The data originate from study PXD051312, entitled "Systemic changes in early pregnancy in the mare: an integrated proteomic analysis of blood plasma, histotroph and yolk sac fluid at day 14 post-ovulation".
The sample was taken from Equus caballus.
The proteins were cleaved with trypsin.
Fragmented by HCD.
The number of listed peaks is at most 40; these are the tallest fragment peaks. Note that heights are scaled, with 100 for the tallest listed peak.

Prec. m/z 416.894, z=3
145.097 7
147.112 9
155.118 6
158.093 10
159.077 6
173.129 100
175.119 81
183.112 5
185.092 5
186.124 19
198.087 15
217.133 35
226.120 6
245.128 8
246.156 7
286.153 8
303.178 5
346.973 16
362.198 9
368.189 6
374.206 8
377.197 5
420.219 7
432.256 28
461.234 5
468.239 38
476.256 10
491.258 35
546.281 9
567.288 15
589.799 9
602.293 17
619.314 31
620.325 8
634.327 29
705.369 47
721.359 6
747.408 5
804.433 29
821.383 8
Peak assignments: a2 (173.129); y1 (175.119); PF-28 internal (217.133); y4 (491.258); y5 (619.314); y7 (804.433); GK internal (186.124); y5-17 (602.293); y1-17 (158.093); y8^2 (476.256); PF internal (245.128); y6^2 (374.206); y2-17 (286.153); b2-18 (183.112); y6 (747.408); y2 (303.178)
Putative peptide: SLPFGKQSTQR
ID confidence: 99%
PTMs: none | Elemental formula: C54H89N17O17 | Calculated monoisotopic mass: 1247.6622 Da | Explained intensity: 57% | Source protein: Dipeptidyl peptidase 2 (DPP7, F6YP32) | Residues: 113-123 | Order taken from the database: S1-P3, S8-T9